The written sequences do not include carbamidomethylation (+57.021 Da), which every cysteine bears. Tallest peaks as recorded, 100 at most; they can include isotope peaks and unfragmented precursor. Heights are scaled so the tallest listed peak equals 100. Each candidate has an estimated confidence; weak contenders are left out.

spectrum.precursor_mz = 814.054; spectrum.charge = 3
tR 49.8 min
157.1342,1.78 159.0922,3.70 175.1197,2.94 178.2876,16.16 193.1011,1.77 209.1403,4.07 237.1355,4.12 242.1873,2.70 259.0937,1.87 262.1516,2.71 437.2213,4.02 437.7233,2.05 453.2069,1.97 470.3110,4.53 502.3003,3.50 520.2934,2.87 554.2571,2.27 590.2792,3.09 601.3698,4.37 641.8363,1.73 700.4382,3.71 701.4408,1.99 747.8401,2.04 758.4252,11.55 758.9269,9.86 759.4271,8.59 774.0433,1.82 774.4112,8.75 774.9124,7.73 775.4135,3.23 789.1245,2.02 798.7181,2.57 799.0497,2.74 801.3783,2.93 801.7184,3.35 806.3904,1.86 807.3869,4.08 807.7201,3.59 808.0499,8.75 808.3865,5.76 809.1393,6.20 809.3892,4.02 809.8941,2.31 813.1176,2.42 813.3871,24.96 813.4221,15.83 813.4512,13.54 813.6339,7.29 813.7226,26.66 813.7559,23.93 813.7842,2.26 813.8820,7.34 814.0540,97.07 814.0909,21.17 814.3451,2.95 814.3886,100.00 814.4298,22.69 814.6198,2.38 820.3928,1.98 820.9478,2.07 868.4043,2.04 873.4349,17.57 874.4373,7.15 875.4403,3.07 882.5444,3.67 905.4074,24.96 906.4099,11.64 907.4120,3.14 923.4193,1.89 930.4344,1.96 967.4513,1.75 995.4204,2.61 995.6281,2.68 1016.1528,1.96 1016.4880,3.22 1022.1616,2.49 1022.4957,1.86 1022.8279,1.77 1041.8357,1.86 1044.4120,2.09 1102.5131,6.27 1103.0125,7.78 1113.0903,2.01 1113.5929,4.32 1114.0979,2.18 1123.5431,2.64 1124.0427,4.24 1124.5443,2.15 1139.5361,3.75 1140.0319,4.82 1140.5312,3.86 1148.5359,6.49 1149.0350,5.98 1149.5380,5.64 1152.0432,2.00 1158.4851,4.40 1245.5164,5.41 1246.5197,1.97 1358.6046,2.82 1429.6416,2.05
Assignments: y8 995.4204, y9 1158.4851, y10 1245.5164, y11 1358.6046, y12 1429.6416, y14^2+ 820.3928, y18^2+ 1102.5131, y19^2+ 1152.0432, b2 237.1355, b6 801.3783, b11^2+ 641.8363, a2 209.1403, prec-18^3+ 808.0499, prec^3+ 814.0540, prec-18^3+ isotope 808.3865, prec^3+ isotope 814.3886, y18^2+ isotope 1103.0125, y10 isotope 1246.5197
Proposed peptide: HVFCEKPIALSYEDCVDMVK (99%)
Molecular formula: C107H166N26O33S3
Precursor neutral mass: 2439.140 Da

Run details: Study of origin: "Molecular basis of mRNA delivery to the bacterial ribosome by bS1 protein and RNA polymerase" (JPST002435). Sample: Escherichia coli. Sample details: fraction: peptide SEC fraction 8. Proteins were cut into peptides with trypsin. Instrument: Orbitrap Fusion Lumos; fragmentation: HCD.